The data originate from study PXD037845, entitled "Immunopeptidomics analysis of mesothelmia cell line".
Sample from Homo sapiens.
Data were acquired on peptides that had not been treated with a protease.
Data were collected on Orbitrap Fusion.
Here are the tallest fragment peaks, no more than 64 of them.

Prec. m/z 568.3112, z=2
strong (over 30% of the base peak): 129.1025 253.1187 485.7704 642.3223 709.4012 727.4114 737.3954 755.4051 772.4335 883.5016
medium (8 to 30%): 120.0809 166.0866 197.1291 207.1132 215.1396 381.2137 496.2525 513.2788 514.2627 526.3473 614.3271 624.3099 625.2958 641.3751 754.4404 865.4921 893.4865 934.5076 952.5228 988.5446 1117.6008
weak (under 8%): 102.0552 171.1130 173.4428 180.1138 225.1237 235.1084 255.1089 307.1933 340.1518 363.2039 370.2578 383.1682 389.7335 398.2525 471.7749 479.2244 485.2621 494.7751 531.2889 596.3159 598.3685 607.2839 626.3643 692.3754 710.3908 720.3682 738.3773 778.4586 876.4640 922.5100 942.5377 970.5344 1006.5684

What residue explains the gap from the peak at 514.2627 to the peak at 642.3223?
The gap is 128.0596, which matches glutamine (Q), residue mass 128.0586.

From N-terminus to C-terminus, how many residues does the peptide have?
9 residues in total.

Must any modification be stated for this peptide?
No, there is none to report.

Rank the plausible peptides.
ELDRQIKSF - 99%

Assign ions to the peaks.
b7 (883.5016), a6 (727.4114), b6 (755.4051), b5 (642.3223), b8^2+ (485.7704), b6-H2O (737.3954), y2 (253.1187), b8-H2O (952.5228), b5-H2O (624.3099), a2 (215.1396), b4 (514.2627), y1 (166.0866), y7 (893.4865), b4-H2O (496.2525), b7-H2O (865.4921), a5 (614.3271), F immonium (120.0809), y3 (381.2137), internal-LDRQ (513.2788), internal-RQIK (526.3473), b5-NH3 (625.2958), y2-H2O (235.1084), y6 (778.4586), b6-NH3 (738.3773), b8 (970.5344), y7-NH3 (876.4640), b2-H2O (225.1237), a1 (102.0552), y8 (1006.5684), b3-H2O (340.1518), internal-RQI (398.2525), y3-H2O (363.2039), a8 (942.5377), y6^2+ (389.7335)

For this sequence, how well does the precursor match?
The computed m/z is 568.3089; the error is therefore +4.0 ppm.

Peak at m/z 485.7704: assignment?
You are looking at b8^2+ at m/z 485.7704, which corresponds to the first 8 residues (ELDRQIKS), charge 2+.

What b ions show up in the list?
b4, b5, b6, b7 and b8.

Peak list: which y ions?
y1, y2, y3, y6, y7 and y8.